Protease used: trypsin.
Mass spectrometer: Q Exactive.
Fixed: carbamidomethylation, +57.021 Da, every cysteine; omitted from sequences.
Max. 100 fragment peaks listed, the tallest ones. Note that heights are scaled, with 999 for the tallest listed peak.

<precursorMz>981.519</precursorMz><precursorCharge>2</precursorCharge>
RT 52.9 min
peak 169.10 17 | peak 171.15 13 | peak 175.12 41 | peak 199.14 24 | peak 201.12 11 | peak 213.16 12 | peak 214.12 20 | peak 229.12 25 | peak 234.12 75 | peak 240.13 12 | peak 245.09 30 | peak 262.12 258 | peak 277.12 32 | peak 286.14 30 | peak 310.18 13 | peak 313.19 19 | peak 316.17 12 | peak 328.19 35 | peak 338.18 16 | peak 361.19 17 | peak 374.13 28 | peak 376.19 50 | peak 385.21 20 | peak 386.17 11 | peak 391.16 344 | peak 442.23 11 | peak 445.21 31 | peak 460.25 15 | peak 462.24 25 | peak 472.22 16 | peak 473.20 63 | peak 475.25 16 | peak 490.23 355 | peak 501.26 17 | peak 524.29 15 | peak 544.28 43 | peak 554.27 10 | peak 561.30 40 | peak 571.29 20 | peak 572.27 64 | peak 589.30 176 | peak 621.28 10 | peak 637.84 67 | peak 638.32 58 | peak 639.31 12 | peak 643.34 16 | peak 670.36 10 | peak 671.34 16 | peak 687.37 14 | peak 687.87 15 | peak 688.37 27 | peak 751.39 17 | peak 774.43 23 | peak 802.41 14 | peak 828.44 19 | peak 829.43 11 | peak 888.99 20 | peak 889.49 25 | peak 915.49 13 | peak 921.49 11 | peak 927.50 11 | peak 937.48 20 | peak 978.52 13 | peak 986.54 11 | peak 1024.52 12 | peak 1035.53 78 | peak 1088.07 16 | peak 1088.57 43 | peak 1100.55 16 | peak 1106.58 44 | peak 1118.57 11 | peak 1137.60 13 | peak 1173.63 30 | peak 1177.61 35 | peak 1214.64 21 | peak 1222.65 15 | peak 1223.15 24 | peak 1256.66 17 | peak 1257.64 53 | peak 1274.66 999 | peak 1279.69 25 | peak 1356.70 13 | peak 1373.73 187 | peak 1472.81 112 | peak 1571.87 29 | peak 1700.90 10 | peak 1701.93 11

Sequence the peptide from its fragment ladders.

Given a precursor m/z of 981.519 and a charge of 2+, the neutral mass equals 1961.023 Da.

Here is the y series, read from the C-terminus and starting from water plus a proton (19.018):
y1 175.12: +156.10 = R
y2 338.18: +163.06 = Y
y 751.39: +413.21 = an unread stretch
y 921.49: +170.10 = a gap that could be A + V, or G + L/I
y 978.52: +57.03 = G
y 1035.53: +57.01 = G
y 1106.58: +71.05 = A
y 1177.61: +71.03 = A
y 1274.66: +97.05 = P
y 1373.73: +99.07 = V
y 1472.81: +99.08 = V
y 1571.87: +99.06 = V
y 1700.90: +129.03 = E
Gap from the last y ion to MH+: 261.13 = a gap that could be F + N

b ions in order from the N-terminus, measured from a proton (1.007):
b2 262.12: +261.11 = a gap that could be F + N
b3 391.16: +129.04 = E
b4 490.23: +99.07 = V
b5 589.30: +99.07 = V
b6 688.37: +99.07 = V
b 927.50: +239.13 = an unread stretch

So far the sequence reads [261.11 Da]EVVVPAAGG[170.10 Da][413.21 Da]YR, with masses in place of the unread parts.

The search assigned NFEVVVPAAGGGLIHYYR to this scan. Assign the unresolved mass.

261.11 Da is NF, whose residues add up to 261.111.
170.10 Da is GL, whose residues add up to 170.106.
413.21 Da is IHY, whose residues add up to 413.206.
Its calculated mass is 1961.016 Da, and the precursor gives 1961.023.

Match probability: 0.99
Interpreted peaks: [(1274.66, "y12"), (490.23, "b4"), (391.16, "b3"), (262.12, "b2"), (1373.73, "y13"), (589.30, "b5"), (1472.81, "y14"), (1035.53, "y9"), (234.12, "a2"), (637.84, "y12^2"), (572.27, "b5-17"), (473.20, "b4-17"), (1257.64, "y12-17"), (376.19, "internal FEV"), (1106.58, "y10"), (175.12, "y1"), (561.30, "a5"), (1177.61, "y11"), (328.19, "internal EVV"), (277.12, "internal FE"), (245.09, "b2-17"), (1571.87, "y15"), (374.13, "b3-17"), (688.37, "b6"), (462.24, "a4"), (229.12, "internal EV"), (199.14, "internal VV"), (571.29, "b5-18"), (751.39, "y5"), (169.10, "internal PA"), (472.22, "b4-18"), (671.34, "b6-17"), (475.25, "internal FEVV"), (338.18, "y2"), (687.87, "y13^2 isotope"), (687.37, "y13^2"), (978.52, "y8"), (1356.70, "y13-17"), (310.18, "internal EVV-18"), (915.49, "y17-18^2"), (171.15, "internal VV-28"), (240.13, "internal PAA"), (201.12, "internal EV-28"), (921.49, "y7"), (927.50, "b9"), (670.36, "b6-18"), (621.28, "y4-17"), (1700.90, "y16")]